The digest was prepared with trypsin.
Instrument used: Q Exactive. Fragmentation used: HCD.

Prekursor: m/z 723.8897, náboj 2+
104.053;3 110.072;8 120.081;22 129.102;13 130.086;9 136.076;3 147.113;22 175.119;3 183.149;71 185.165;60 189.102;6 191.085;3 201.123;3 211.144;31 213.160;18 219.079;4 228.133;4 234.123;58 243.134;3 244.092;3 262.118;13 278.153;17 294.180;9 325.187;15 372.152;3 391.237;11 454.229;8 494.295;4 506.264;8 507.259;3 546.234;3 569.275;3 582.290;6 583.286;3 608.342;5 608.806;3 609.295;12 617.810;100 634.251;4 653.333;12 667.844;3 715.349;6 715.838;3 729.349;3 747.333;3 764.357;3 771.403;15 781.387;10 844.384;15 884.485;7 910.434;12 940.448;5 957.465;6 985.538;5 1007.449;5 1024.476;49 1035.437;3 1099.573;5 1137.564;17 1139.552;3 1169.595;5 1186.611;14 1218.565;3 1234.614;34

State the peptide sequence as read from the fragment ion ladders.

The uncharged mass of the precursor at m/z 723.8897 (2+) is 1445.765 Da.

y ladder, read from the C-terminal end, beginning with water plus a proton (19.018):
y1 147.113: +128.095 = K
y2 278.153: +131.040 = M
y3 391.237: +113.084 = L/I
y4 506.264: +115.027 = D
y5 653.333: +147.069 = F
y6 781.387: +128.054 = Q
y7 910.434: +129.047 = E
y8 1024.476: +114.042 = N
y9 1137.564: +113.088 = L/I
y10 1234.614: +97.050 = P
End of the y ladder to MH+: 212.16 = a mass that would fit L/I + V

Reading, N- to C-terminus: <212.16>PLNEQFDLMK (unresolved stretches are given as masses). L stands for leucine or isoleucine, which have the same mass.

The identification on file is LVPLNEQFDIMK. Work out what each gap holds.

The gap of 212.16 is LV, calculated 212.152.
The peptide's calculated mass is 1445.759 Da.

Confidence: 99%
Peak annotations:
- imm(M), 104.05
- imm(F), 120.08
- y1-H2O, 129.10
- y1-NH3, 130.09
- y1, 147.11
- internal-PL-CO, 183.15
- a2, 185.17
- internal-PL, 211.14
- b2, 213.16
- internal-LN, 228.13
- internal-NE, 244.09
- y2, 278.15
- internal-PLN, 325.19
- internal-NEQ, 372.15
- y3, 391.24
- internal-PLNE, 454.23
- y4, 506.26
- internal-PLNEQ, 582.29
- y10-H2O 2+, 608.81
- y10-NH3 2+, 609.30
- y10 2+, 617.81
- y5, 653.33
- y6-NH3, 764.36
- y6, 781.39
- y7, 910.43
- y8-NH3, 1007.45
- y8, 1024.48
- y9, 1137.56
- y10, 1234.61